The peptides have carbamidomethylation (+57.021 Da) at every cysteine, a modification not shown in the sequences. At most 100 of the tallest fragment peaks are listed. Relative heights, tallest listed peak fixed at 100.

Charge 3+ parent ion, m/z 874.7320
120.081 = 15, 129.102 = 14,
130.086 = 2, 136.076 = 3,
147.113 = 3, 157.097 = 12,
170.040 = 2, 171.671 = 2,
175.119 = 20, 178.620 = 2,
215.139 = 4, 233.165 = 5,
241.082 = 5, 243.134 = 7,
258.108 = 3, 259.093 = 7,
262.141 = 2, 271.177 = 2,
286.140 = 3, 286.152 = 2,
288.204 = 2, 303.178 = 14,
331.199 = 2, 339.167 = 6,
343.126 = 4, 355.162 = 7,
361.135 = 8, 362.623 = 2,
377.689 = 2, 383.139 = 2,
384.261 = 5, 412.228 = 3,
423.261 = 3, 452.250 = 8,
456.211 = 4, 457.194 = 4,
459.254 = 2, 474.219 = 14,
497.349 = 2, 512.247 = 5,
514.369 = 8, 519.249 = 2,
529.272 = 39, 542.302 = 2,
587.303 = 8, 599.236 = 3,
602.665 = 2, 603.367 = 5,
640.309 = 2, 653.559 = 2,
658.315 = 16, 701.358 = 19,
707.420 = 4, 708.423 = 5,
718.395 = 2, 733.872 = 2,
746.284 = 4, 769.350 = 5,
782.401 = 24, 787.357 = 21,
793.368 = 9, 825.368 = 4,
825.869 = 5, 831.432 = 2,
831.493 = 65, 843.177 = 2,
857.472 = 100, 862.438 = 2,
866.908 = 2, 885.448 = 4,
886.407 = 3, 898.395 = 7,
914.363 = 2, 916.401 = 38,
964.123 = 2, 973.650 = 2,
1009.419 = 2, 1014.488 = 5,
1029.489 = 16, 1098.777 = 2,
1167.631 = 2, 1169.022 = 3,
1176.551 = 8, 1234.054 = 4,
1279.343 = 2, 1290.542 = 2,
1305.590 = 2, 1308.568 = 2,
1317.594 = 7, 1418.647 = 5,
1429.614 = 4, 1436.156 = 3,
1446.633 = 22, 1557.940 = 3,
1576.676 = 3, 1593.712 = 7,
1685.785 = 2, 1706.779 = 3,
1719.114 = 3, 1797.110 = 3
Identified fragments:
mz,ion
175.119,y1
303.178,y2
529.272,y4
658.315,y5
787.357,y6
916.401,y7
1029.489,y8
1176.551,y9
1305.590,y10
1169.022,y20(2+)
157.097,b1
286.140,b2
474.219,b4
701.358,b6
885.448,b8
1014.488,b9
1317.594,b12
1446.633,b13
1593.712,b14
1706.779,b15
286.152,y2-NH3
512.247,y4-NH3
640.309,y5-H2O
769.350,y6-H2O
898.395,y7-H2O
355.162,b3-H2O
456.211,b4-H2O
1429.614,b13-NH3
1576.676,b14-NH3
129.102,a1
1418.647,a13
215.139,int. LE-CO
241.082,int. EE-H2O
243.134,int. LE
258.108,int. EQ
259.093,int. EE
412.228,int. ARPS
519.249,int. EEFL
120.081,immonium F
Best hit: [Carbamyl]-LESTARPSESSEEFLEEEPEQR (0.99)
Modified residues: carbamylation on the N-terminus
Monoisotopic mass: 2621.1729 Da
Bonds covered: 15 of 21
Protein: Soluble lamin-associated protein of 75 kDa (FAM169A, Q9Y6X4)

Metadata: Sample from Homo sapiens. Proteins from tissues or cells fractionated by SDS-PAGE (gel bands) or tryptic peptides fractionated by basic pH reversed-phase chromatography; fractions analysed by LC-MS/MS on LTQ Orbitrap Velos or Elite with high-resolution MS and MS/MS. Sample conditions: clinical group: histologically normal; time: adult; material: CD4+ T cells; extract: basic reversed-phase peptide fractionation; method: basic reversed-phase fractionation, LTQ Orbitrap Elite; fraction: 06. The sample was digested using trypsin. The fragmentation method was HCD.